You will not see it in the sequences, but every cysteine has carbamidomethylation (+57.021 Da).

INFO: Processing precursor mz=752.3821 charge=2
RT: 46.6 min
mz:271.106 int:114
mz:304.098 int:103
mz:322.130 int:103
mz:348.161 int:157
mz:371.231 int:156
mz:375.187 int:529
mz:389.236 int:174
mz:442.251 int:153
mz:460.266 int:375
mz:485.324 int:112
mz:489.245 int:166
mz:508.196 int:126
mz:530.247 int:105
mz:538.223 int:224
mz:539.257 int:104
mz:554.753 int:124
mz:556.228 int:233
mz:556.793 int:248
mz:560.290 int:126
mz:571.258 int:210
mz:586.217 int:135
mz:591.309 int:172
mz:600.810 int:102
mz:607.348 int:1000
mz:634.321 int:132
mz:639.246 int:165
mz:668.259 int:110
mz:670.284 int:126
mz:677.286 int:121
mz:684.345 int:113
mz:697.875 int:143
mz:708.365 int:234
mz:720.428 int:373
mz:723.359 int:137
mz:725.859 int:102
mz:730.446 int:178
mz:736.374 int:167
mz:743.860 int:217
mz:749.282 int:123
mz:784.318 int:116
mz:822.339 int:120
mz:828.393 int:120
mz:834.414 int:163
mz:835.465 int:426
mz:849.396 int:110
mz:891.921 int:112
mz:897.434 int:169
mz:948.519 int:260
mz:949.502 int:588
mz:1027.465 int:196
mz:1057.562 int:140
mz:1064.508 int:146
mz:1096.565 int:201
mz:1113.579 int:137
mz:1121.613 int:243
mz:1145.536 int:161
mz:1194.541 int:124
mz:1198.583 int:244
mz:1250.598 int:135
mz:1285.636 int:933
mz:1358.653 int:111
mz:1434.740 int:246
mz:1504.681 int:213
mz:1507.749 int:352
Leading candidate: AFSSYNNIFAELK - firm
Molecular formula: C70H102N16O21
Monoisotopic mass: 1502.7405 Da
Intensity explained: 31%
Bonds covered: 6 of 12
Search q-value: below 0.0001
Protein match: TonB-linked outer membrane protein, SusC/RagA family (SAMN05444388_11739, A0A1M5VFT2)
Organism: Flavobacterium johnsoniae
Peak annotations: 389.236 (y3), 607.348 (y5), 720.428 (y6), 948.519 (y8), 1285.636 (y11), 670.284 (b6), 784.318 (b7), 371.231 (y3-H2O), 634.321 (y11-H2O(2+)), 538.223 (b5-H2O), 1027.465 (b9-NH3), 743.860 (prec-NH3(2+)), 489.245 (internal NNIF)

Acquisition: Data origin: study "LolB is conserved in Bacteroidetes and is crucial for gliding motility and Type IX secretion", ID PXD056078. Taxon: Flavobacterium johnsoniae. Proteolytic enzyme: trypsin. Run on timsTOF Pro.